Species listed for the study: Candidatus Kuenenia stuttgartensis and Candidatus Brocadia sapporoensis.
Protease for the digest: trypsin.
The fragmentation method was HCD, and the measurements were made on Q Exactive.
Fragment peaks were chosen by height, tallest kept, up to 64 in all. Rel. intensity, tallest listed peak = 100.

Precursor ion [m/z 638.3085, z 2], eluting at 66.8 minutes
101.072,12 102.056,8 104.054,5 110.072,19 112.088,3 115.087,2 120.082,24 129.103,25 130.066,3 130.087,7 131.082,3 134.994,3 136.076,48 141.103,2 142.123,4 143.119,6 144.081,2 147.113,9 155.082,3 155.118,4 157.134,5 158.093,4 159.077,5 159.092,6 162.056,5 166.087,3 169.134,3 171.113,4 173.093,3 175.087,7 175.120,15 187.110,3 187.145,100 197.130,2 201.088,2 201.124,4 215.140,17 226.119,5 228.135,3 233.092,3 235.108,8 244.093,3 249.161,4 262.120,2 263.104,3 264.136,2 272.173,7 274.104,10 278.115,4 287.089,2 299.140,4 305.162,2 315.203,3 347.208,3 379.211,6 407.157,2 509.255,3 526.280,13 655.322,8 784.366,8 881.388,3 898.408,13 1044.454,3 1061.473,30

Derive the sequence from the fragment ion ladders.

With m/z 638.3085 and charge 2+, the precursor has a neutral mass of 1274.602 Da.

y ladder as read from the C-terminus, with water plus a proton (19.018) as the base:
y1 175.120: +156.102 = R
y3 379.211: +204.091 = perhaps F + G (order unknown)
y4 526.280: +147.069 = F
y5 655.322: +129.042 = E
y6 784.366: +129.044 = E
y7 898.408: +114.042 = N
y8 1061.473: +163.065 = Y
The gap from the last y ion to the whole peptide (MH+) is 214.14, which corresponds to perhaps L/I + T (order unknown)

Combined: {214.14}YNEEF{204.091}R. These steps give only the mass of each gap.

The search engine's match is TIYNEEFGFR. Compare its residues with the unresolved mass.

The gap of 214.14 is TI, calculated 214.132.
The gap of 204.091 is GF, calculated 204.090.
Calculated mass 1274.593 Da; observed 1274.602 Da.

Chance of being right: 99%
Labelled peaks:
175.120 y1+
379.211 y3+
526.280 y4+
655.322 y5+
784.366 y6+
898.408 y7+
1061.473 y8+
215.140 b2+
158.093 y1-NH3+
305.162 y2-NH3+
509.255 y4-NH3+
881.388 y7-NH3+
1044.454 y8-NH3+
197.130 b2-H2O+
187.145 a2+
244.093 internal NE
278.115 internal YN
407.157 internal YNE
102.056 imm E
112.088 imm R-NH3
120.082 imm F
136.076 imm Y